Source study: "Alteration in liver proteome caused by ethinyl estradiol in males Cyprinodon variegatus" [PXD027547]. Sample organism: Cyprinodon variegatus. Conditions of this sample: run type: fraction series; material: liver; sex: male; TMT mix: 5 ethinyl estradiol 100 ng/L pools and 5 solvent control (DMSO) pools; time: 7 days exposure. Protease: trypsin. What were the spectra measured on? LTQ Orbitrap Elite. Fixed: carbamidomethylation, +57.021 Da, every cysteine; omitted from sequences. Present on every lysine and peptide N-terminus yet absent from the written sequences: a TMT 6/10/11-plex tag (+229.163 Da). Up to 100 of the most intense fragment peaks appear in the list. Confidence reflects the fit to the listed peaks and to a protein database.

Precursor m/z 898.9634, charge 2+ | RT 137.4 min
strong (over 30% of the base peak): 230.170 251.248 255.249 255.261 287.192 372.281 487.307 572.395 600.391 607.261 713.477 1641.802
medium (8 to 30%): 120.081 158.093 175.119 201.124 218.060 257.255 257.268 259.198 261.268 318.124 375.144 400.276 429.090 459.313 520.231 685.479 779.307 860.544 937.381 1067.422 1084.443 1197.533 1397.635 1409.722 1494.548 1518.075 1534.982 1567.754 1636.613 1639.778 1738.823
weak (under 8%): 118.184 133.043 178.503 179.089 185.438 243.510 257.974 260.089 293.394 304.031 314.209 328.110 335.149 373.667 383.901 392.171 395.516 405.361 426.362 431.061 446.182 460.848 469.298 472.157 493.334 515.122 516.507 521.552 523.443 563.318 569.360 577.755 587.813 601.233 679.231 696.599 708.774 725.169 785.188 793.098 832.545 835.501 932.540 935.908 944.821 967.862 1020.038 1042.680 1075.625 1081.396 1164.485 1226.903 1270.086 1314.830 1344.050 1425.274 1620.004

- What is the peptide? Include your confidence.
  1. GISLLFASGDSGAGCR	99%

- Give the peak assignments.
  607.26 = y6; 487.31 = b3; 713.48 = b5; 600.39 = b4; 287.19 = b1; 230.17 = whole tag; 372.28 = a2; 572.40 = a4; 400.28 = b2; 375.14 = y3-NH3; 1197.53 = y12; 860.54 = b6; 1084.44 = y11; 175.12 = y1; 1397.64 = y14; 937.38 = y10; 318.12 = y2-NH3; 259.20 = a1; 120.08 = F immonium; 158.09 = y1-NH3; 218.06 = internal-GC; 779.31 = y8; 459.31 = a3; 520.23 = y5; 201.12 = internal-IS; 685.48 = a5; 1067.42 = y11-NH3; 314.21 = internal-ISL; 392.17 = y3; 335.15 = y2; 260.09 = internal-SGD; 446.18 = y4-NH3; 1075.63 = b9; 832.55 = a6; 469.30 = b3-H2O; 133.04 = C(cam) immonium

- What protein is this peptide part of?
  Tripeptidyl-peptidase 1 (A0A3Q2CT23), residues 345 to 360.

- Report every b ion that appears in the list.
  b1, b2, b3, b4, b5, b6 and b9.